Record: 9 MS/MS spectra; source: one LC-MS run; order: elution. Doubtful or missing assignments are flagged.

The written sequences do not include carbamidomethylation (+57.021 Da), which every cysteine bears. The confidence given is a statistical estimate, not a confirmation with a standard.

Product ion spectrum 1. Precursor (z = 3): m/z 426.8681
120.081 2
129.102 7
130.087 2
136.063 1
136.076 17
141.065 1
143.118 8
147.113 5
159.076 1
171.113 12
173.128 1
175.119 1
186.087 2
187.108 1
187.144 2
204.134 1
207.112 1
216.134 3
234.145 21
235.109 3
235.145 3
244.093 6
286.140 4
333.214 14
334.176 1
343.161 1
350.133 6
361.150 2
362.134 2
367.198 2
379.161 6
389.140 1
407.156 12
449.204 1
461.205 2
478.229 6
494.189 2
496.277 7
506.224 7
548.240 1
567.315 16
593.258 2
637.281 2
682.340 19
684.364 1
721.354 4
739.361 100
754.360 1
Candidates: none found

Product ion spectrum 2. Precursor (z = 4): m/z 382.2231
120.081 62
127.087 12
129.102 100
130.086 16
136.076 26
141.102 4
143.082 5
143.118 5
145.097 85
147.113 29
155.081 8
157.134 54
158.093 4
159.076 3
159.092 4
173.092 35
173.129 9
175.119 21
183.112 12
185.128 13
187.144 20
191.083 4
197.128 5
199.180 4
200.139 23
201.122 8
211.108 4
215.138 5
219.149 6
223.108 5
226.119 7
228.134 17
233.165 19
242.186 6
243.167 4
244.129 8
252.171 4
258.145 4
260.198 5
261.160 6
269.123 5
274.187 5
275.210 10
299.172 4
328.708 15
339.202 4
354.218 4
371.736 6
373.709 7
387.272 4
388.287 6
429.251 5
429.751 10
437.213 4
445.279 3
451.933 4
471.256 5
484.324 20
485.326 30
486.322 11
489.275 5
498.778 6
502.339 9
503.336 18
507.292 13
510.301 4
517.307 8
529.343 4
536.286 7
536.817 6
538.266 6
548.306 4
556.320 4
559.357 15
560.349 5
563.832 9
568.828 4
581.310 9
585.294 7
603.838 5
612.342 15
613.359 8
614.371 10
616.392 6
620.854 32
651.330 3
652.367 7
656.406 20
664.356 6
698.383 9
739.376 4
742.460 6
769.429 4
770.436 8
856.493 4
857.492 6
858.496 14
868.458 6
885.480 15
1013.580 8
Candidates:
#1 TALNLKDNPGNLKK (high, 99%)
Calculated mass: 1524.8624 Da
Error: +0.6 ppm
Intensity explained: 42%
Bond coverage: 10 of 13
Explained peaks: 147.113 [y1 +K] | 275.210 [y2 +K] | 502.339 [y4 +NL] | 559.357 [y5 +G] | 656.406 [y6 +P] | 328.708 [y6 2+] | 885.480 [y8 +DN] | 1013.580 [y9 +K] | 507.292 [y9 2+] | 563.832 [y10 2+ +L] | 620.854 [y11 2+ +N] | 451.933 [y12 3+ +L] | 339.202 [y12 4+] | 173.092 [b2 +TA] | 129.102 [y1-H2O] | 130.086 [y1-NH3] | 484.324 [y4-H2O] | 868.458 [y8-NH3] | 498.778 [y9-NH3 2+] | 612.342 [y11-NH3 2+] | 155.081 [b2-H2O] | 145.097 [a2] | 269.123 [internal-NPG] | 299.172 [internal-ALN] | 471.256 [internal-NLKD] | 510.301 [internal-PGNLK]

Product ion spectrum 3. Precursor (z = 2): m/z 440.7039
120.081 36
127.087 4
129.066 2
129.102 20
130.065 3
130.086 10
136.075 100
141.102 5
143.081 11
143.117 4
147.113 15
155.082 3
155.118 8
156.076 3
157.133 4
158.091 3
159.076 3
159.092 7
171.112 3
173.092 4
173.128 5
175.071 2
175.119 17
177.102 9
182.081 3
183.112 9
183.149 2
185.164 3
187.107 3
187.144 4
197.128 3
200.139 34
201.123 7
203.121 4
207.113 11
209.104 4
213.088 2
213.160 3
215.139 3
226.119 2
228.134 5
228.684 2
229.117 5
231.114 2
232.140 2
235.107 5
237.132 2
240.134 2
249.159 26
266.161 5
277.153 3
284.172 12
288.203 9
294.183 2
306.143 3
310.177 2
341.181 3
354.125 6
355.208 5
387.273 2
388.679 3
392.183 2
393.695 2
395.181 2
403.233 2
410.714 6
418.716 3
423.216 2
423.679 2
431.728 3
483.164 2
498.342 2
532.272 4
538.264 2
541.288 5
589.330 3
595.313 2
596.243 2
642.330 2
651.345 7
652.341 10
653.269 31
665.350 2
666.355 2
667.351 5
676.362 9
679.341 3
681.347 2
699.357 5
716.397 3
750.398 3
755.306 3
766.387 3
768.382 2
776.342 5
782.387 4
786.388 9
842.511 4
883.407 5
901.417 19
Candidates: unidentified

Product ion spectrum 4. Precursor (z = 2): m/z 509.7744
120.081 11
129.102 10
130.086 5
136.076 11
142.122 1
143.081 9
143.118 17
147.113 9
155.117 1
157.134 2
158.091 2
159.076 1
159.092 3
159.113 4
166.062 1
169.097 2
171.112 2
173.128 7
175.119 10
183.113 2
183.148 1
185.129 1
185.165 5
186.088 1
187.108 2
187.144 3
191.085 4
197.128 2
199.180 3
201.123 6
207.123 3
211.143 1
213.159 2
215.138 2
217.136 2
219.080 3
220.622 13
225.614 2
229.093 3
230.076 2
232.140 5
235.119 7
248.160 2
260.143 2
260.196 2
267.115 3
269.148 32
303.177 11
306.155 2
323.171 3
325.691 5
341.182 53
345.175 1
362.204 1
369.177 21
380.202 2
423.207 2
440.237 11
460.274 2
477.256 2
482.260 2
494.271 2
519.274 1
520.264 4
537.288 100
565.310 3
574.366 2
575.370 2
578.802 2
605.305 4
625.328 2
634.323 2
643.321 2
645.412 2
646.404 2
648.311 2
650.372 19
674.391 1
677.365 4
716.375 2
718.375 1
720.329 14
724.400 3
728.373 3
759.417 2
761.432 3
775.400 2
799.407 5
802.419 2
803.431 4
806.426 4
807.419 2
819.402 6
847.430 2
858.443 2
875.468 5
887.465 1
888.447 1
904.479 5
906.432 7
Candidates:
#1 [Gln->pyro-Glu]-QSGILPHAGR (fairly high, 90%)
Calculated mass: 1017.5356 Da
Error: -1.3 ppm
Intensity explained: 49%
Bond coverage: 6 of 9
Explained peaks: 175.119 [y1 +R] | 232.140 [y2 +G] | 303.177 [y3 +A] | 440.237 [y4 +H] | 537.288 [y5 +P] | 269.148 [y5 2+] | 650.372 [y6 +L] | 325.691 [y6 2+] | 369.177 [b4] | 482.260 [b5 +L] | 716.375 [b7 +PH] | 158.091 [y1-NH3] | 423.207 [y4-NH3] | 520.264 [y5-NH3] | 341.182 [a4] | 306.155 [internal-PHA]

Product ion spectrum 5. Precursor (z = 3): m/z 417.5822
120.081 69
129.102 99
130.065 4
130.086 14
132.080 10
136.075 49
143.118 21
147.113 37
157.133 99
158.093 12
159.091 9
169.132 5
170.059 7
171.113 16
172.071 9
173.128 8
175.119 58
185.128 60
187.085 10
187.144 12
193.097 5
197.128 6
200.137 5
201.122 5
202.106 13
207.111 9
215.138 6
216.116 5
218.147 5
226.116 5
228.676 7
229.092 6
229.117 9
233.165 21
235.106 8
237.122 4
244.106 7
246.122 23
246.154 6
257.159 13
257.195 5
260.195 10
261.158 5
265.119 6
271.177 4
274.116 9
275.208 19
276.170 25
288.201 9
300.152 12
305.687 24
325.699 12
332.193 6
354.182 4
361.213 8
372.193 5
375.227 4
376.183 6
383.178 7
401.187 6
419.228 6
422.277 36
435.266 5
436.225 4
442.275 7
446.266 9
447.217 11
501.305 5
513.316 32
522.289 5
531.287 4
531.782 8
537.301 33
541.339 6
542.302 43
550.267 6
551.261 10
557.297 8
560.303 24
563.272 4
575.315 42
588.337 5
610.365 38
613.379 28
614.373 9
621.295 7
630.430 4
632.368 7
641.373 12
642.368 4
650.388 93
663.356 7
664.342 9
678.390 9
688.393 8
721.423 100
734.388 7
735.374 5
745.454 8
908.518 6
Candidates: no reliable match

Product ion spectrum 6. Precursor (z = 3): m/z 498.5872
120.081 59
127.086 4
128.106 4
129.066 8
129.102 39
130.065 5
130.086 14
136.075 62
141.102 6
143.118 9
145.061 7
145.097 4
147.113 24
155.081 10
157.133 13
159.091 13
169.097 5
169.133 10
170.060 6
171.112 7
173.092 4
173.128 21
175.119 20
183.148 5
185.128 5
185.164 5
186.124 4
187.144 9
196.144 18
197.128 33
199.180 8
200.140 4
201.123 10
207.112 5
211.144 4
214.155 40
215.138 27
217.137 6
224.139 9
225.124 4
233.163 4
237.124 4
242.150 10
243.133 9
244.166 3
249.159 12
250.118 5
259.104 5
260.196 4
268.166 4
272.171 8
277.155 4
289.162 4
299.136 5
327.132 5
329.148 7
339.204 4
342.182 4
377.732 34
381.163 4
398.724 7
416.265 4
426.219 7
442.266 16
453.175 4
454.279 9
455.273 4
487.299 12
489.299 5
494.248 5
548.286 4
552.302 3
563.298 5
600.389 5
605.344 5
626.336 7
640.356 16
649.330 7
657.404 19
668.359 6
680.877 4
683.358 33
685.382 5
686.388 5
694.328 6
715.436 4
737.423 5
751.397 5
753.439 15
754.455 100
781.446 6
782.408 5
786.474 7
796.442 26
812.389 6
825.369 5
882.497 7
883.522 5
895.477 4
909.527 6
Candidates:
#1 SGNYYILGSIHNR (high, 98%)
Calculated mass: 1492.7423 Da
Error: -1.7 ppm
Intensity explained: 17%
Bond coverage: 9 of 12
Explained peaks: 175.119 [y1 +R] | 289.162 [y2 +N] | 426.219 [y3 +H] | 626.336 [y5 +SI] | 683.358 [y6 +G] | 342.182 [y6 2+] | 796.442 [y7 +L] | 398.724 [y7 2+] | 909.527 [y8 +I] | 145.061 [b2 +SG] | 259.104 [b3 +N] | 136.075 [imm. Y]

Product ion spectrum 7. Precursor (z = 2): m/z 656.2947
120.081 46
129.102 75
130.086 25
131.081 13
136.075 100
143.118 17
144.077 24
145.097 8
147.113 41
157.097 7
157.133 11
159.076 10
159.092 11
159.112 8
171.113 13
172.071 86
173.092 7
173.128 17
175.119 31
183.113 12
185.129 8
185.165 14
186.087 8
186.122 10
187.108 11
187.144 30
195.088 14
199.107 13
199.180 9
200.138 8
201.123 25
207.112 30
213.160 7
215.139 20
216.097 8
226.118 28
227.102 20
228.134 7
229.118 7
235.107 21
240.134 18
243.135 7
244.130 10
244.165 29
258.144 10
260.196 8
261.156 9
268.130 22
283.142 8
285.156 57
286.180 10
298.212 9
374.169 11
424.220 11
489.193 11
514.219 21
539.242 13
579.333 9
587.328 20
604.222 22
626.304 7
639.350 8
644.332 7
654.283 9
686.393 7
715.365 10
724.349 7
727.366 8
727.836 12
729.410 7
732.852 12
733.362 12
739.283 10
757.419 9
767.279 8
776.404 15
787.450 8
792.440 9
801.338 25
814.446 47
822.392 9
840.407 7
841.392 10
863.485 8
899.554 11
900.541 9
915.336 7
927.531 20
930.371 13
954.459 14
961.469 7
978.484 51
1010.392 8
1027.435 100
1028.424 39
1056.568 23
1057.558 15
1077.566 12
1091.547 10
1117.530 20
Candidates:
#1 NGLPEFDDYNK (high, 99%)
Calculated mass: 1310.5779 Da
Error: -2.3 ppm
Intensity explained: 40%
Bond coverage: 9 of 10
Explained peaks: 147.113 [y1 +K] | 261.156 [y2 +N] | 424.220 [y3 +Y] | 539.242 [y4 +D] | 654.283 [y5 +D] | 801.338 [y6 +F] | 930.371 [y7 +E] | 1027.435 [y8 +P] | 514.219 [y8 2+] | 172.071 [b2 +NG] | 285.156 [b3 +L] | 129.102 [y1-H2O] | 130.086 [y1-NH3] | 244.130 [y2-NH3] | 1010.392 [y8-NH3] | 268.130 [b3-NH3] | 144.077 [a2] | 374.169 [internal-PEF] | 604.222 [internal-PEFDD] | 120.081 [imm. F] | 136.075 [imm. Y]

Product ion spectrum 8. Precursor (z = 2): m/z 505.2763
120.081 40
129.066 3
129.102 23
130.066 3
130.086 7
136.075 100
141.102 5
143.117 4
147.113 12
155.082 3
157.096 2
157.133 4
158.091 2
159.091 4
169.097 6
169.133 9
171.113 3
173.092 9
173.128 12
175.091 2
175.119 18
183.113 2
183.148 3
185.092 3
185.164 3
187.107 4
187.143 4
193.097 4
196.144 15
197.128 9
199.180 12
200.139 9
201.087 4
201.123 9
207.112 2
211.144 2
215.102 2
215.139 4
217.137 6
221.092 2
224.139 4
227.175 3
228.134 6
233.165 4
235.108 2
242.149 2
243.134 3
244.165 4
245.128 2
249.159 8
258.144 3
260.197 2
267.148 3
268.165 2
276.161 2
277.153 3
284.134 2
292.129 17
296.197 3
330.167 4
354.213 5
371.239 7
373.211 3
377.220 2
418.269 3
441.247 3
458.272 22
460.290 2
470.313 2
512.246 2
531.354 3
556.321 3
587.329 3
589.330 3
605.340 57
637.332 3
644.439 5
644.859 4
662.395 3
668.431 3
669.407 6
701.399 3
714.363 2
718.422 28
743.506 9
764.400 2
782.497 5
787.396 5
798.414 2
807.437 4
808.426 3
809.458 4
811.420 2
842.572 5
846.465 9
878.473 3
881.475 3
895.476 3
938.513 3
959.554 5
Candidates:
#1 AGYLFSPVR (high, 98%)
Calculated mass: 1008.5393 Da
Error: -1.2 ppm
Intensity explained: 51%
Bond coverage: 7 of 8
Explained peaks: 175.119 [y1 +R] | 371.239 [y3 +PV] | 458.272 [y4 +S] | 605.340 [y5 +F] | 718.422 [y6 +L] | 441.247 [y7 2+ +Y] | 938.513 [y8 +G] | 129.066 [b2 +AG] | 292.129 [b3 +Y] | 158.091 [y1-NH3] | 354.213 [y3-NH3] | 587.329 [y5-H2O] | 701.399 [y6-NH3] | 157.096 [internal-SP-CO] | 169.133 [internal-PV-CO] | 185.092 [internal-SP] | 193.097 [internal-GY-CO] | 197.128 [internal-PV] | 207.112 [internal-FS-CO] | 221.092 [internal-GY] | 235.108 [internal-FS] | 249.159 [internal-YL-CO] | 277.153 [internal-YL] | 120.081 [imm. F] | 136.075 [imm. Y]

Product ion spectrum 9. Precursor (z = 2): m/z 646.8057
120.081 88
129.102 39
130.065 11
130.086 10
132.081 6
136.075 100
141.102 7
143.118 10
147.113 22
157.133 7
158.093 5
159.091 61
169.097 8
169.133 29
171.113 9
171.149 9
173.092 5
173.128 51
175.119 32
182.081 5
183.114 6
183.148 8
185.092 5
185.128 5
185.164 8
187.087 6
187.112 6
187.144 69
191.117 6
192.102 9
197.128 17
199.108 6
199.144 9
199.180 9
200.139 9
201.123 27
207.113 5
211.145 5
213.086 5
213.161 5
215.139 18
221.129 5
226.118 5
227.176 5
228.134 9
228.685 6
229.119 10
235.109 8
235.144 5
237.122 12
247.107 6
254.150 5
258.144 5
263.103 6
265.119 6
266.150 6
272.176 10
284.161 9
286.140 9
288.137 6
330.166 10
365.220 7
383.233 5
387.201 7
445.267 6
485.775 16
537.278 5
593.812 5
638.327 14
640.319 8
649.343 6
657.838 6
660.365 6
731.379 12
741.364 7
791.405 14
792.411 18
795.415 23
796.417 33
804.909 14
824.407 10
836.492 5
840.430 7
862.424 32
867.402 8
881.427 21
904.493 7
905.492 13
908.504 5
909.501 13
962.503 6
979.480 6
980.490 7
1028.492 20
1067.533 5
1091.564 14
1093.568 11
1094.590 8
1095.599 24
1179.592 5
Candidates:
#1 YTFGWTNTFR (fairly high, 95%)
Calculated mass: 1291.5986 Da
Error: -1.3 ppm
Intensity explained: 28%
Bond coverage: 6 of 9
Explained peaks: 175.119 [y1 +R] | 537.278 [y4 +NTF] | 638.327 [y5 +T] | 824.407 [y6 +W] | 881.427 [y7 +G] | 1028.492 [y8 +F] | 265.119 [b2 +YT] | 158.093 [y1-NH3] | 247.107 [b2-H2O] | 237.122 [a2] | 120.081 [imm. F] | 136.075 [imm. Y] | 159.091 [imm. W]

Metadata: Digested with trypsin. The spectra come from Q Exactive HF, and fragmentation was by HCD.